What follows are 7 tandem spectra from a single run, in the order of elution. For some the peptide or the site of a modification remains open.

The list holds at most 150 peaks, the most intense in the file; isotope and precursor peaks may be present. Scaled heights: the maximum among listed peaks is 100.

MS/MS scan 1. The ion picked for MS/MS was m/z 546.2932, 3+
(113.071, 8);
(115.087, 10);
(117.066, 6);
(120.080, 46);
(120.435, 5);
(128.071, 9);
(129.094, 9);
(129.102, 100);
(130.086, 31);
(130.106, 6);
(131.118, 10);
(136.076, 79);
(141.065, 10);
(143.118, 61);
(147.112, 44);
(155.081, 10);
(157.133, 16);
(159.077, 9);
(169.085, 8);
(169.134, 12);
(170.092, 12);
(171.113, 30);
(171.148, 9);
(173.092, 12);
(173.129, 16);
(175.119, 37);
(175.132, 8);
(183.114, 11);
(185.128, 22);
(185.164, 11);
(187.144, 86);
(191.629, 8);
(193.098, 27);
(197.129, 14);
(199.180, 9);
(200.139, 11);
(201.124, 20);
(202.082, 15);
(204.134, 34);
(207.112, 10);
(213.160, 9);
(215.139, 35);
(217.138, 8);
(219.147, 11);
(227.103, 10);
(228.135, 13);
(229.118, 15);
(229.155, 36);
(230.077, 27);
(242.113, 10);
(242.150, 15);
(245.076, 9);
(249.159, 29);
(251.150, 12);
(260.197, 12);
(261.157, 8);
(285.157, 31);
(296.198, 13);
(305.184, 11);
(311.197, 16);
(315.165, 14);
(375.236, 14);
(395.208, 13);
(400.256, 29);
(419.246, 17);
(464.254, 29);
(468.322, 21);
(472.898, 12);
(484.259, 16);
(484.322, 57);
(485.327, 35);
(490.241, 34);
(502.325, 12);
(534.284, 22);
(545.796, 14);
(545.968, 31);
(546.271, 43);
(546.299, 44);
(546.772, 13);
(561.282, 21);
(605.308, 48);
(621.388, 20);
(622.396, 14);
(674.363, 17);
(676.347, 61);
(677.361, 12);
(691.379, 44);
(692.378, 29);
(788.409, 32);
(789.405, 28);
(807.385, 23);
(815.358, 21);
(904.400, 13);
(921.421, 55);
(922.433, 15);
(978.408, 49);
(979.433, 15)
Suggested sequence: unidentified

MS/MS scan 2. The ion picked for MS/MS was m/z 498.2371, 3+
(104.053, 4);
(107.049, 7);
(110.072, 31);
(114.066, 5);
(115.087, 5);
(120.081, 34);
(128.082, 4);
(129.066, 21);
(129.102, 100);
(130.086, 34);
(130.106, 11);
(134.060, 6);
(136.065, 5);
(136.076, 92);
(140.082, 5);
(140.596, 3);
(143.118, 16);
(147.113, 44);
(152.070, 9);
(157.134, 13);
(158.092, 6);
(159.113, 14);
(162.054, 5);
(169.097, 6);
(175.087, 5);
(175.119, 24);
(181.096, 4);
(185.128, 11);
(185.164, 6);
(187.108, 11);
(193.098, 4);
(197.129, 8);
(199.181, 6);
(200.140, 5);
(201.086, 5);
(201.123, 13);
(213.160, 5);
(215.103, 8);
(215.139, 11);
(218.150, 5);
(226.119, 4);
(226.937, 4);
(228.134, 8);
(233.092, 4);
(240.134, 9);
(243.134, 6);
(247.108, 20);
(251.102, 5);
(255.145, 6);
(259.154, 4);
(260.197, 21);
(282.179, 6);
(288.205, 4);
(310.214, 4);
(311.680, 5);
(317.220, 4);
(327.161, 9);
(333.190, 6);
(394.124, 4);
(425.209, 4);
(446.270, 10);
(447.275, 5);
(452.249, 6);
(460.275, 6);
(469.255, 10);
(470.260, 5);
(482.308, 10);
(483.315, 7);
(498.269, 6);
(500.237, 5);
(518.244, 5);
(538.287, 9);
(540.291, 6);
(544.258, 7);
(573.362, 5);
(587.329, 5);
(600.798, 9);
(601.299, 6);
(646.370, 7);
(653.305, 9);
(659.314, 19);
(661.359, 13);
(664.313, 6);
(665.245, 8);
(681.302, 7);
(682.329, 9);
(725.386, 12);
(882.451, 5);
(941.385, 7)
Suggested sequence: EYIRDYDDYLK (confidence 0.98)
Bond coverage: 7 of 10; Organism: Anaerostipes caccae
Assignments: y1-H2O = 129.102 | y1-NH3 = 130.086 | y1-H2O 13C = 130.106 | imm Y = 136.076 | y1 = 147.113 | y2 = 260.197 | y5++ = 327.161 | internal DYD = 394.124 | y4 = 538.287 | y8++ = 544.258 | y9++ = 600.798 | y9++ 13C = 601.299 | b5-H2O = 659.314 | y10++ = 682.329

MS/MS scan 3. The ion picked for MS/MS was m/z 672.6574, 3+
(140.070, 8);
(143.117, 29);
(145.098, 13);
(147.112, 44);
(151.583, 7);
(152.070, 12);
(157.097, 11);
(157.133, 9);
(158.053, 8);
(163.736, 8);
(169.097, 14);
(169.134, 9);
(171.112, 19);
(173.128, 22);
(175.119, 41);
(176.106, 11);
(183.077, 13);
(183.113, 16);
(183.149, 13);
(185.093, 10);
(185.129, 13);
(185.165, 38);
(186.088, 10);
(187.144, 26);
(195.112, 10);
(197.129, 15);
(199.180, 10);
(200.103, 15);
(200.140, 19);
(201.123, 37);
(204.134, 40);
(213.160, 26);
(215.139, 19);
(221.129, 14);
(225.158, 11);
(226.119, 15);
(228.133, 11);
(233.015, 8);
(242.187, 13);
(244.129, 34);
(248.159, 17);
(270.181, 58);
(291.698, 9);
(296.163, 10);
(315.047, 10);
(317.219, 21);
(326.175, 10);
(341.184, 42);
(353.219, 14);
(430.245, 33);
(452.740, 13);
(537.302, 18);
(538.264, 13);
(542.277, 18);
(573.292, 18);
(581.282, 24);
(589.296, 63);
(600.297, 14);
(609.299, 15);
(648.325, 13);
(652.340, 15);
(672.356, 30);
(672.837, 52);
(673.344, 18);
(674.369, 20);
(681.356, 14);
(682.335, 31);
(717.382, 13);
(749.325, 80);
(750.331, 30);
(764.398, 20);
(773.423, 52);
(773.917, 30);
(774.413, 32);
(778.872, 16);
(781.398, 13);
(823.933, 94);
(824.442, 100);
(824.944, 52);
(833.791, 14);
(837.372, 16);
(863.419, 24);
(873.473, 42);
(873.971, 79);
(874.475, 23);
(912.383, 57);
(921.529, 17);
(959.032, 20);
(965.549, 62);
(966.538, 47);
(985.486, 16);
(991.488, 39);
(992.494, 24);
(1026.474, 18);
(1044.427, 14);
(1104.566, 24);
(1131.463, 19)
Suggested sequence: LSEAHPDIQIYC(+57.02)GEIDR (confidence 0.98)
Bond coverage: 8 of 16; Organism: Anaerostipes caccae
Assignments: a2 = 173.128 | y1 = 175.119 | b2-H2O = 183.113 | b2 = 201.123 | b5 = 538.264 | y5 = 589.296 | y6 = 749.325 | y6 13C = 750.331 | b8 = 863.419 | y7 = 912.383 | b9 = 991.488 | b9 13C = 992.494 | b10 = 1104.566
Probable co-eluting peptide: VGIVTGGGSGHKPAFIGYIGK/3 at m/z 672.38, with y1 = 147.112 | b2 = 157.097 | y2 = 204.134 | b3 = 270.181 | y3 = 317.219 | y5 = 537.302 | y9 = 965.549

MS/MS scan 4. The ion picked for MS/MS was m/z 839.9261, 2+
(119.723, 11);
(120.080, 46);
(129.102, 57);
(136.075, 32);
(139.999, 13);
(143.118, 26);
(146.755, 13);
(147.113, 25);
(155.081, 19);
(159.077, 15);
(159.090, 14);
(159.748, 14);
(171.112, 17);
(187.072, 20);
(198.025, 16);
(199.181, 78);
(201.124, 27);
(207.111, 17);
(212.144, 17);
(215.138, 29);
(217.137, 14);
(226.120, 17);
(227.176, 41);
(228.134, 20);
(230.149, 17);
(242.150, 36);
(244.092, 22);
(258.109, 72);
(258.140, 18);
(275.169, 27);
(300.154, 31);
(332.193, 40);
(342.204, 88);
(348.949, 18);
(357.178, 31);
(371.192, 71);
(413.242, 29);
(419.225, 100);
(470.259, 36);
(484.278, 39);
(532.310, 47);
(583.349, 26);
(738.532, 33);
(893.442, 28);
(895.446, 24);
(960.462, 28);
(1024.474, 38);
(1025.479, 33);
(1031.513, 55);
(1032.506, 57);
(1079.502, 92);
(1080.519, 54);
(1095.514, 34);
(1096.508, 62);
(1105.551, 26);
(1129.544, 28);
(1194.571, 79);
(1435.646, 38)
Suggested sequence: not identified

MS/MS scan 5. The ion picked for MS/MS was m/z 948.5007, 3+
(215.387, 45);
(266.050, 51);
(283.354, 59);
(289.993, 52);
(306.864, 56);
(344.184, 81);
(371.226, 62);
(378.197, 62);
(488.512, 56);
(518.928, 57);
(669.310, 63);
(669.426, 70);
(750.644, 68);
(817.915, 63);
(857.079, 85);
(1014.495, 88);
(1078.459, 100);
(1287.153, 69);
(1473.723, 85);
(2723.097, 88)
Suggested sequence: none found

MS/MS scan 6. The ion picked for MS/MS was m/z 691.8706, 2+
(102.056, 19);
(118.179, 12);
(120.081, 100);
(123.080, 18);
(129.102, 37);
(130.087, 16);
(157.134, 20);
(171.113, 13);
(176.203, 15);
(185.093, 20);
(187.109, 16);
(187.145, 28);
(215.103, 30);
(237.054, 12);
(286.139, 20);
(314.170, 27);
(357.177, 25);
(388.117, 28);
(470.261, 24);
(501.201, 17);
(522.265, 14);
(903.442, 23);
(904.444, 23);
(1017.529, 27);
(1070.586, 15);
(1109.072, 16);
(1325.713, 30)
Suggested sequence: GLDAEAVHVSRTK (confidence 0.60)
Assignments: imm E = 102.056 | y1-H2O = 129.102 | y1-NH3 = 130.087 | b2 = 171.113 | b3 = 286.139 | b4 = 357.177 | y12 = 1325.713

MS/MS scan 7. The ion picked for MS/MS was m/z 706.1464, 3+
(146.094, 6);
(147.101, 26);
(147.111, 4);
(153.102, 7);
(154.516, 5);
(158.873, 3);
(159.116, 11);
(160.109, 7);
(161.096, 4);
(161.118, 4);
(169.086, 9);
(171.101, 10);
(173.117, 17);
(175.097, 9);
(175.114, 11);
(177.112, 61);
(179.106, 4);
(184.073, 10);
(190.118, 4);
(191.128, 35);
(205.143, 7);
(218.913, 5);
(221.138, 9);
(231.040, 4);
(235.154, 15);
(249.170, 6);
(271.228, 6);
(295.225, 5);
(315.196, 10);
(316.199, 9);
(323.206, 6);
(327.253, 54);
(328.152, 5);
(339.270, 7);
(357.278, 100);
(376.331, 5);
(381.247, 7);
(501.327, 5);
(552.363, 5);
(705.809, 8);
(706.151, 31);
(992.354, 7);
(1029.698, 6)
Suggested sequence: no peptide assigned

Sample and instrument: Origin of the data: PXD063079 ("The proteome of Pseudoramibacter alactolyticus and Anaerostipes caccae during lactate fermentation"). Species listed for the study: Anaerostipes caccae and Pseudoramibacter alactolyticus. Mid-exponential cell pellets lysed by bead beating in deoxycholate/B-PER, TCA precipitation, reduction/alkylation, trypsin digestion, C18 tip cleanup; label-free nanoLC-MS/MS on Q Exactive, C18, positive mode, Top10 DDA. Recorded for this sample: material: cells; time: mid-exponential phase. The enzyme used for digestion was trypsin. Fragmentation: HCD; instrument: Q Exactive.